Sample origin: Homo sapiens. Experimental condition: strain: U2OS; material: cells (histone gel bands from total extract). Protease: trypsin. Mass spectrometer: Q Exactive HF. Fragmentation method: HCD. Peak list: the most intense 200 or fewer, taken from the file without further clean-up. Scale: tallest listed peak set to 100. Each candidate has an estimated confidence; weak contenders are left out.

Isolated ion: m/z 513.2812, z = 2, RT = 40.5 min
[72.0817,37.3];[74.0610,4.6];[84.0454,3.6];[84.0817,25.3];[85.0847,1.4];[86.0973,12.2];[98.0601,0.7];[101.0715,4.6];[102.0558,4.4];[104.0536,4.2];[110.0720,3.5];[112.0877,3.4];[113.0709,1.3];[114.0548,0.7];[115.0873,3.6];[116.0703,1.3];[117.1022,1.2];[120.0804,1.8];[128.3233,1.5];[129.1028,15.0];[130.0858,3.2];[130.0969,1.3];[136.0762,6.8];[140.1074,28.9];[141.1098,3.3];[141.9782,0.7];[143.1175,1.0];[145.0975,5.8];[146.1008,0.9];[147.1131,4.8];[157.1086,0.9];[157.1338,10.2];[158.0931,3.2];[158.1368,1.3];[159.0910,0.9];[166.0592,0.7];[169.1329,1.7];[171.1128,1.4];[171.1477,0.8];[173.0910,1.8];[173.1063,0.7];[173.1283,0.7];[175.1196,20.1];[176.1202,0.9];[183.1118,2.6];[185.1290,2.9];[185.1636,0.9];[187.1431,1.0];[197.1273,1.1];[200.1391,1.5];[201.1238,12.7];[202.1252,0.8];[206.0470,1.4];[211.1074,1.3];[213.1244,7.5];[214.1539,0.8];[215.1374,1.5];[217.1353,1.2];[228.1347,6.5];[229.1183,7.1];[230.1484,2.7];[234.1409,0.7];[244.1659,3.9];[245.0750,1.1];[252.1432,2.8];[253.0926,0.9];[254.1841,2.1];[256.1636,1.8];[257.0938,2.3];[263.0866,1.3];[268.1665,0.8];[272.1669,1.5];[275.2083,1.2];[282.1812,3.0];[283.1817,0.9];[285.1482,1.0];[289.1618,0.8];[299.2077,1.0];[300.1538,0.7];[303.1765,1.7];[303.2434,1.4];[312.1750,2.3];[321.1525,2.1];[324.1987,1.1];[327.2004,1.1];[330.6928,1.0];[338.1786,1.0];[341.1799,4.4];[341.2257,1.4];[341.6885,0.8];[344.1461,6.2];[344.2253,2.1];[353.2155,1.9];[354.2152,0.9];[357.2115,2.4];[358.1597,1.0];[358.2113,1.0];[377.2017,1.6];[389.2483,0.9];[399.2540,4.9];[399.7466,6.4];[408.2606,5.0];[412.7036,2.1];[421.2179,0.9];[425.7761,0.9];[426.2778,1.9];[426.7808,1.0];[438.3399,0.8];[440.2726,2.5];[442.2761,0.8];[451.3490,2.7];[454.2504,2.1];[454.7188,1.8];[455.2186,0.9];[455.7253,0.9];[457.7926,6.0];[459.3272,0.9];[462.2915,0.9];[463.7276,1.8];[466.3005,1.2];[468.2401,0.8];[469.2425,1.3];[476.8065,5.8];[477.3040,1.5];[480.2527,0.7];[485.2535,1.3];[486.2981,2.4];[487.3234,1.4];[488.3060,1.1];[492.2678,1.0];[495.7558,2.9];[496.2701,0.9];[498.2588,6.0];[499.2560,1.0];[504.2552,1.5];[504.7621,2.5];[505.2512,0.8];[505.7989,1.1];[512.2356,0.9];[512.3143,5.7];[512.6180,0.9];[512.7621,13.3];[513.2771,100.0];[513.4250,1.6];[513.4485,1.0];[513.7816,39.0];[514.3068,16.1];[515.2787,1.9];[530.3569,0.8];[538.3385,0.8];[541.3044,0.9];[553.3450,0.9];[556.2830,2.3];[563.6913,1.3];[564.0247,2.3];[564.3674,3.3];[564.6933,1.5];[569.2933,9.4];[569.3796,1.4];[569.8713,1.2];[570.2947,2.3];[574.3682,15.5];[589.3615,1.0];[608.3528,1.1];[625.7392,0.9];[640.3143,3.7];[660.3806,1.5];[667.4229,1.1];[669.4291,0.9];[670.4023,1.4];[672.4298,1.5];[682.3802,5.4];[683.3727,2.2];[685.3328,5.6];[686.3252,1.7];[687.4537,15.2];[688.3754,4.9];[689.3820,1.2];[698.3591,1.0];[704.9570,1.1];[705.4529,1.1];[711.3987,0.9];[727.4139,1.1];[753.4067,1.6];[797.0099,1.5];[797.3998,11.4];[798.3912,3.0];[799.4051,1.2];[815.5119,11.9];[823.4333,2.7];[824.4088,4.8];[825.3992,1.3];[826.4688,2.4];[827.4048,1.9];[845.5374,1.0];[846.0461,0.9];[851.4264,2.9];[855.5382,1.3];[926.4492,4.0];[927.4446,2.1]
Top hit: ALREAFYR, probability 98%
PTMs: none
Molecular formula: C47H72N14O12
Calculated monoisotopic mass: 1024.5454 Da
Error: +2.4 ppm
Matched intensity: 33%
Bonds covered: 6 of 7
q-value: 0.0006
Order not fixed by the main ion series: A1-L2
Explained peaks: 84.0454 (imm. E-H2O), 86.0973 (imm. L/I), 102.0558 (imm. E), 112.0877 (imm. R-NH3), 120.0804 (imm. F), 136.0762 (imm. Y), 157.1086 (y1-H2O), 157.1338 (a2), 158.0931 (y1-NH3), 158.1368 (a2 13C), 175.1196 (y1), 185.1290 (b2), 321.1525 (y2-NH3), 324.1987 (b3-NH3), 338.1786 (y2), 341.2257 (b3), 412.7036 (y6-NH3++), 421.2179 (y6++), 469.2425 (y7-NH3++), 485.2535 (y3), 504.7621 (precursor-NH3++), 513.2771 (precursor++), 513.7816 (precursor++ 13C), 541.3044 (b5), 556.2830 (y4), 660.3806 (a6), 685.3328 (y5), 688.3754 (b6), 689.3820 (b6 13C), 823.4333 (y6-H2O), 824.4088 (y6-NH3), 851.4264 (b7)
Looks chimeric with: VEDLAWHR [z=2] - 229.1183 (b2), 312.1750 (y2), 344.1461 (b3), 498.2588 (y3), 569.2933 (y4), 682.3802 (y5), 797.3998 (y6), 926.4492 (y7)